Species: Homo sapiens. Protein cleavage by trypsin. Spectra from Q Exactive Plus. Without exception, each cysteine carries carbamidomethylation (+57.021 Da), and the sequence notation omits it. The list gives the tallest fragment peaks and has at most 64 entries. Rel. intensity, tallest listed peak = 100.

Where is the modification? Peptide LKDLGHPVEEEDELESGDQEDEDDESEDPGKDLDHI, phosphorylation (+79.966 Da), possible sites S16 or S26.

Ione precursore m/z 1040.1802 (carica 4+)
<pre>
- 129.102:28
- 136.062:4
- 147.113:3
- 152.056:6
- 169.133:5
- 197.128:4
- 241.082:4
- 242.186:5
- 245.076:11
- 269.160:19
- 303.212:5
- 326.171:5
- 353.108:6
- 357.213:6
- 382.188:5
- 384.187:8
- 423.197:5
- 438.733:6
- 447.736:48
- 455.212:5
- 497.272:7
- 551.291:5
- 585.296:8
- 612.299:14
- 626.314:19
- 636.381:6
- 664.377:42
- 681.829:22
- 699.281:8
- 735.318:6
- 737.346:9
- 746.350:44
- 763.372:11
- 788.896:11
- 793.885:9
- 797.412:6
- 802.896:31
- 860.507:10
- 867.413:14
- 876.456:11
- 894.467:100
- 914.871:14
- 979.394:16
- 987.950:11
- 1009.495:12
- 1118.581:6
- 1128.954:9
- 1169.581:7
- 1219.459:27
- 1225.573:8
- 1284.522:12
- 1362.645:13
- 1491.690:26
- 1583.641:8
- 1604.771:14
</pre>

S16 bears the modification, and the peptide is LKDLGHPVEEEDELES[Phospho]GDQEDEDDESEDPGKDLDHI. S16, not S26, is consistent with y16++ at 914.871, y17++ at 979.394 and y11+ at 1225.573.

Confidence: 0.99
Peak assignments:
* 269.160 = y2+
* 384.187 = y3+
* 497.272 = y4+
* 612.299 = y5+
* 797.412 = y7+
* 894.467 = y8+
* 447.736 = y8++
* 1009.495 = y9+
* 1225.573 = y11+
* 735.318 = y13++
* 914.871 = y16++
* 979.394 = y17++
* 242.186 = b2+
* 357.213 = b3+
* 664.377 = b6+
* 1118.581 = b10+
* 1362.645 = b12+
* 681.829 = b12++
* 1491.690 = b13+
* 746.350 = b13++
* 1604.771 = b14+
* 802.896 = b14++
* 867.413 = b15++
* 876.456 = y8-H2O+
* 438.733 = y8-H2O++
* 737.346 = b13-H2O++
* 793.885 = b14-H2O++
* 987.950 = b18-H3PO4++
* 1583.641 = b28-H3PO4++
* 636.381 = a6+
* 169.133 = int(PV-CO)
* 197.128 = int(PV)
* 245.076 = int(ED)
* 326.171 = int(PVE)
* 423.197 = int(DLGH)
* 455.212 = int(PVEE)
* 626.314 = int(PGKDLD)
* 699.281 = int(PVEEED)